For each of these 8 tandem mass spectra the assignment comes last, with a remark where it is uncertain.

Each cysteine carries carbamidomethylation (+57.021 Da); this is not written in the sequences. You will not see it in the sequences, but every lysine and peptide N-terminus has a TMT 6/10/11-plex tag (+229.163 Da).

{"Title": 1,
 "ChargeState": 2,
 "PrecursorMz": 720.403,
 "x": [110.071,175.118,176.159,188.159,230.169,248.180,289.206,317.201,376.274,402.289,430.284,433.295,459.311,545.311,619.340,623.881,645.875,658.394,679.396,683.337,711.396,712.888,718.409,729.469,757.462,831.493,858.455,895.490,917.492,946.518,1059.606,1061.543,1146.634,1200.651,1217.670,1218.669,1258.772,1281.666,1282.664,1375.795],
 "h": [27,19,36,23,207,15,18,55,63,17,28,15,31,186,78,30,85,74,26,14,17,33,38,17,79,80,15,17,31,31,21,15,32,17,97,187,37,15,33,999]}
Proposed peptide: SLDLVCM[+15.9949]K, probability 99%
Protein: Septin (NEMVEDRAFT_v1g169560, A7SE59)
Marked peaks:
376.27  y(1)
683.34  y(3)
895.49  y(5)
317.20  b(1)
430.28  b(2)
545.31  b(3)
658.39  b(4)
757.46  b(5)
917.49  b(6)
459.31  y(2)-CH4SO
619.34  y(3)-CH4SO
718.41  y(4)-CH4SO
831.49  y(5)-CH4SO
946.52  y(6)-CH4SO
1059.61  y(7)-CH4SO
289.21  a(1)
402.29  a(2)
729.47  a(5)
711.40  precursor-H2O++
230.17  whole tag

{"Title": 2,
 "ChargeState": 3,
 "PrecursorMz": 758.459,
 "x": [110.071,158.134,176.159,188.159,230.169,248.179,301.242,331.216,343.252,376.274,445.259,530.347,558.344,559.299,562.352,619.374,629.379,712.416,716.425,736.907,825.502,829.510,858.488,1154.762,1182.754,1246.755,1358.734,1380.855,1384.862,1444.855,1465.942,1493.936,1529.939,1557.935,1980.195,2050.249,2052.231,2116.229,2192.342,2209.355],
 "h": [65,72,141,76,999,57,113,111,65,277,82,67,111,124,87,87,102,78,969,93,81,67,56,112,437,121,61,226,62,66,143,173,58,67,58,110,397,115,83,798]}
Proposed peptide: TNLAM[+15.9949]LKPTIPGWK, probability 99%
Protein: phosphoenolpyruvate carboxykinase (GTP) (NEMVEDRAFT_v1g103590, A7S418)
Marked peaks:
376.27  y(1)
562.35  y(2)
619.37  y(3)
716.43  y(4)
829.51  y(5)
1384.86  y(8)
331.22  b(1)
445.26  b(2)
558.34  b(3)
629.38  b(4)
1246.76  b(7)
1444.86  b(9)
1557.94  b(10)
712.42  b(5)-CH4SO
825.50  b(6)-CH4SO
1182.75  b(7)-CH4SO
1380.86  b(9)-CH4SO
1493.94  b(10)-CH4SO
530.35  a(3)
1529.94  a(10)
230.17  whole tag

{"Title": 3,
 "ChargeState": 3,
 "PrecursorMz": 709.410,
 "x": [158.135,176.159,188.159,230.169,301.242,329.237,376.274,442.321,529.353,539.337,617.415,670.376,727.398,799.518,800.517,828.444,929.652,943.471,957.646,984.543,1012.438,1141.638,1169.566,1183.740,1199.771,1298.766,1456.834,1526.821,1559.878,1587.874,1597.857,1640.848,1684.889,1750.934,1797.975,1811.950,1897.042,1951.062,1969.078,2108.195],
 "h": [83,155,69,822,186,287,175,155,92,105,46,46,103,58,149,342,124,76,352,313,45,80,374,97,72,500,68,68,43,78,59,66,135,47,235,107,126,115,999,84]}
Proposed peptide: VLSAKPEDTGMYK, probability 99%
Protein: Ig-like domain-containing protein (NEMVEDRAFT_v1g81066, A7RGL9)
Marked peaks:
376.27  y(1)
539.34  y(2)
670.38  y(3)
727.40  y(4)
828.44  y(5)
943.47  y(6)
1169.57  y(8)
1526.82  y(9)
1597.86  y(10)
1684.89  y(11)
1797.98  y(12)
329.24  b(1)
442.32  b(2)
529.35  b(3)
957.65  b(5)
1183.74  b(7)
1298.77  b(8)
1456.83  b(10)
1587.87  b(11)
1750.93  b(12)
301.24  a(1)
929.65  a(5)
1559.88  a(11)
230.17  whole tag

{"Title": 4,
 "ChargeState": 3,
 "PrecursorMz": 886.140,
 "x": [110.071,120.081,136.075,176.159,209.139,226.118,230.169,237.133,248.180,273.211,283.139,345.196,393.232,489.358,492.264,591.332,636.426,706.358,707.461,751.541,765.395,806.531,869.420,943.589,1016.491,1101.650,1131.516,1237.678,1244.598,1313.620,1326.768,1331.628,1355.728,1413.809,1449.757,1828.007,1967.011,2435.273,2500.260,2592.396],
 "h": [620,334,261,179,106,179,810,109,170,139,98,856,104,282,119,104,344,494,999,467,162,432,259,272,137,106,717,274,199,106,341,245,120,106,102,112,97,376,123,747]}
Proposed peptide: YGLSDKDM[+15.9949]EFIQELIAGPR, probability 60%
Marked peaks:
393.23  b(1)
765.40  b(5)
1237.68  b(7)
1355.73  y(12)-CH4SO
1828.01  y(14)-CH4SO
1449.76  b(9)-CH4SO
1967.01  b(13)-CH4SO
120.08  F immonium
136.08  Y immonium
230.17  whole tag

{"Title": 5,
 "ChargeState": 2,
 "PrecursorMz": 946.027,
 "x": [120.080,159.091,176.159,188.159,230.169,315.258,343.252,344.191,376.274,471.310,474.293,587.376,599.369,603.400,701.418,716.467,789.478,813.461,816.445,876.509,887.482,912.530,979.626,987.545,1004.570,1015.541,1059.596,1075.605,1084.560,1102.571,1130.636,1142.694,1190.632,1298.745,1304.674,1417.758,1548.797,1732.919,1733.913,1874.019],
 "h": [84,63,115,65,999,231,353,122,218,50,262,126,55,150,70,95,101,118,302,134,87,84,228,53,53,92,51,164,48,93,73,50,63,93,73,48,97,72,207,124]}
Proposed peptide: IMLNDAQSWLNK, probability 99%
Protein: Uncharacterized protein (NEMVEDRAFT_v1g203767, A7RXV8)
Marked peaks:
376.27  y(1)
603.40  y(3)
789.48  y(4)
876.51  y(5)
1004.57  y(6)
1075.61  y(7)
1190.63  y(8)
1304.67  y(9)
1417.76  y(10)
1548.80  y(11)
343.25  b(1)
474.29  b(2)
587.38  b(3)
701.42  b(4)
816.45  b(5)
887.48  b(6)
1015.54  b(7)
1102.57  b(8)
987.55  y(6)-NH3
1084.56  b(8)-H2O
315.26  a(1)
159.09  W immonium
230.17  whole tag

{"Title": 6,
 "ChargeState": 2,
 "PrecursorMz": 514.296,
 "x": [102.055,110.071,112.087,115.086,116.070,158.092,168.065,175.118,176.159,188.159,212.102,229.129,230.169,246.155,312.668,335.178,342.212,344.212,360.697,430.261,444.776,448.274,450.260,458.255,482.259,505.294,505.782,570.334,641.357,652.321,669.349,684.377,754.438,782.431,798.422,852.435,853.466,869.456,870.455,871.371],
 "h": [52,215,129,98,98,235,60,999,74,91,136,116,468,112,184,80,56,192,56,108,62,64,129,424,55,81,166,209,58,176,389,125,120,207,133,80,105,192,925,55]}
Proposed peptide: NNPNLAR, probability 98%
Protein: adenylate cyclase (NEMVEDRAFT_v1g234384, A7RRQ7)
Marked peaks:
175.12  y(1)
246.16  y(2)
570.33  y(5)
684.38  y(6)
344.21  b(1)
458.26  b(2)
669.35  b(4)
782.43  b(5)
853.47  b(6)
158.09  y(1)-NH3
229.13  y(2)-NH3
342.21  y(3)-NH3
652.32  b(4)-NH3
430.26  a(2)
641.36  a(4)
754.44  a(5)
505.29  precursor-H2O++
505.78  precursor-NH3++
212.10  int(NP)
112.09  R-NH3 immonium
230.17  whole tag

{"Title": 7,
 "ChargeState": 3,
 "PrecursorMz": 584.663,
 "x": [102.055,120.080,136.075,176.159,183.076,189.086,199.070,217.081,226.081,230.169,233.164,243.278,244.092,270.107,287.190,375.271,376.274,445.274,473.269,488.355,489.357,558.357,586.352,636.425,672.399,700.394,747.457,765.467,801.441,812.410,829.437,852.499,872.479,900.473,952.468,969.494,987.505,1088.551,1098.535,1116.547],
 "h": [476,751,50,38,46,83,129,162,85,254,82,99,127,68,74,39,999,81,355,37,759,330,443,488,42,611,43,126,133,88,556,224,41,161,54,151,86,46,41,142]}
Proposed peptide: GWLNEASEFLK, probability 99%
Marked peaks:
376.27  y(1)
489.36  y(2)
636.43  y(3)
765.47  y(4)
852.50  y(5)
287.19  b(1)
473.27  b(2)
586.35  b(3)
700.39  b(4)
829.44  b(5)
900.47  b(6)
987.51  b(7)
1116.55  b(8)
747.46  y(4)-H2O
812.41  b(5)-NH3
969.49  b(7)-H2O
1098.54  b(8)-H2O
445.27  a(2)
558.36  a(3)
672.40  a(4)
801.44  a(5)
872.48  a(6)
1088.55  a(8)
189.09  int(SE-CO)
199.07  int(SE-H2O)
217.08  int(SE)
226.08  int(NE-H2O)
244.09  int(NE)
102.06  E immonium
120.08  F immonium
230.17  whole tag

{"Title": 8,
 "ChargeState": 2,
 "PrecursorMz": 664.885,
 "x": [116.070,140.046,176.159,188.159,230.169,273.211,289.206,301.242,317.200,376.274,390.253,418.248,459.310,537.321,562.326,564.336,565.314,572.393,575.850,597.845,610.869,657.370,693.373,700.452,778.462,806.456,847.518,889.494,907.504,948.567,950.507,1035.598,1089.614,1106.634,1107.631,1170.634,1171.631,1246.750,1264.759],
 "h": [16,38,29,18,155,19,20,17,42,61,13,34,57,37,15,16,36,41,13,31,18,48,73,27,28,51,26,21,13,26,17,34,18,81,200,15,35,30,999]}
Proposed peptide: STFQLM[+15.9949]K, probability 90%
Protein: VWFA domain-containing protein (NEMVEDRAFT_v1g207953, A7S7E3)
Marked peaks:
376.27  y(1)
317.20  b(1)
418.25  b(2)
565.31  b(3)
693.37  b(4)
806.46  b(5)
459.31  y(2)-CH4SO
572.39  y(3)-CH4SO
700.45  y(4)-CH4SO
847.52  y(5)-CH4SO
948.57  y(6)-CH4SO
889.49  b(6)-CH4SO
289.21  a(1)
390.25  a(2)
537.32  a(3)
778.46  a(5)
230.17  whole tag

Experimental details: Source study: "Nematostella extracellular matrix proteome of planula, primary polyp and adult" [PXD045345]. Species: Nematostella vectensis. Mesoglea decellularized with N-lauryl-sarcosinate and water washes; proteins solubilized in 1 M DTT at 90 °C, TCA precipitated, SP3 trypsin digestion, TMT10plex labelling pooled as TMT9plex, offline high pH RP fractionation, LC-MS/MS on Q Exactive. Digestion: trypsin. Spectrometer: Q Exactive.